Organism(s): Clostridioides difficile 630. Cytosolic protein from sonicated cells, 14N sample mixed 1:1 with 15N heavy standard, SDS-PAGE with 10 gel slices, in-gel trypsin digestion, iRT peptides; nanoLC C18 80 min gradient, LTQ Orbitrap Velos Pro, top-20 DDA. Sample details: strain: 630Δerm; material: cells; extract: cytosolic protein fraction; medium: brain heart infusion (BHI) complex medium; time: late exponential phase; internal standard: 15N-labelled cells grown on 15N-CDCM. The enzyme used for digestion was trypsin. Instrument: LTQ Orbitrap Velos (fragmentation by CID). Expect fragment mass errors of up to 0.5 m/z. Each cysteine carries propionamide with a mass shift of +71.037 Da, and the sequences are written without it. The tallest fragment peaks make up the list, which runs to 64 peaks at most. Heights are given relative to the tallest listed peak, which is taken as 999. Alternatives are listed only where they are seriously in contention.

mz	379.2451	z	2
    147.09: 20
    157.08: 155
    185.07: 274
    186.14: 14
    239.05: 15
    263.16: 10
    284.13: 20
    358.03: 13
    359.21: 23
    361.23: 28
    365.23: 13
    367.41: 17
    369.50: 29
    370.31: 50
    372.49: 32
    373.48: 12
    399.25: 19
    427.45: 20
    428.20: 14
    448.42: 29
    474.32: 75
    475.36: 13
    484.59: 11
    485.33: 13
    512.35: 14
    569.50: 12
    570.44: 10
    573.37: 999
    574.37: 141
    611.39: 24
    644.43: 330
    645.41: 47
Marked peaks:
y5: 573.37
y6: 644.43
b2: 185.07
a2: 157.08
y5 iso1: 574.37
y4: 474.32
precursor-H2O 2+: 370.31
y6 iso1: 645.41
b6: 611.39
y3: 359.21
b3: 284.13
y1: 147.09
b4: 399.25
b5: 512.35
y4 iso1: 475.36
Proposed peptide: IAVDIVK
Certainty: 0.99
Could also be: none
Monoisotopic mass: 756.4745 Da; Precursor error: +1.5 ppm; Cleavages seen: 6 of 6; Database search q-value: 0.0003; Protein: Biotin carboxylase (accC, Q187P8)